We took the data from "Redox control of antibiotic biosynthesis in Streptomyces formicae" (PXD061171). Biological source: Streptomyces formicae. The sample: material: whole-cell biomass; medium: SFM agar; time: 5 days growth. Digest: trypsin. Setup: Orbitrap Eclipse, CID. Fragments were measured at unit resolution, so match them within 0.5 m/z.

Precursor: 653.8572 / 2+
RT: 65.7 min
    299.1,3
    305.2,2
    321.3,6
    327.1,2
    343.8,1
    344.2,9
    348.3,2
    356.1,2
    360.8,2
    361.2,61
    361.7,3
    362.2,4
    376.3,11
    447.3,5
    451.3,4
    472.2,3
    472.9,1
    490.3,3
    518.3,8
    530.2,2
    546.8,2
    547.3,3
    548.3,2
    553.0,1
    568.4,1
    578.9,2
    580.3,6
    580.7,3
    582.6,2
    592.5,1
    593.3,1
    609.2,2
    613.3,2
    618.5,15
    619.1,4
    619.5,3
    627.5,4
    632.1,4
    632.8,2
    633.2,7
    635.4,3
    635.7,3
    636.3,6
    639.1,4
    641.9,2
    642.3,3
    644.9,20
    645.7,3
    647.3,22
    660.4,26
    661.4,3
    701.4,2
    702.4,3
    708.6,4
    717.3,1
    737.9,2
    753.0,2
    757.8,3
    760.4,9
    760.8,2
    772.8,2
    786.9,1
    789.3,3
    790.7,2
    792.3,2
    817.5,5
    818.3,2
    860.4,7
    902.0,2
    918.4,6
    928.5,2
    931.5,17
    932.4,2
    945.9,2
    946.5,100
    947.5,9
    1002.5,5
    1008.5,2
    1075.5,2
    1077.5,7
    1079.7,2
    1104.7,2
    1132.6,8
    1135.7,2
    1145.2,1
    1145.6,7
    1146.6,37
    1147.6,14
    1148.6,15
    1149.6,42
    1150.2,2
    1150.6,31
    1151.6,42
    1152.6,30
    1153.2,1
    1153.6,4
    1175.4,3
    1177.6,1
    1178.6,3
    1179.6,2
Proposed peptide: [TMTpro]-AAAELGEWR (0.99)
Share of listed intensity explained: 45%; Protein: tRNA-specific adenosine deaminase (tadA, A0A291QBU6); Position in protein: 56-64; Neutral mass: 1305.700 Da; Residues whose order the peaks leave open: none
Fragment assignments: y2-NH3 (344.2), a1 (348.3), y2 (361.2), b1 (376.3), b2 (447.3), y3-H2O (472.2), b3 (518.3), y4 (547.3), y5-H2O (642.3), precursor-H2O^2 (644.9), b4 (647.3), y5 (660.4), y5 iso1 (661.4), b5 (760.4), y6 (789.3), b6 (817.5), b6 iso1 (818.3), y7 (860.4), b7-H2O (928.5), y8 (931.5), y8 iso1 (932.4), b7 (946.5), b7 iso1 (947.5), b8 (1132.6)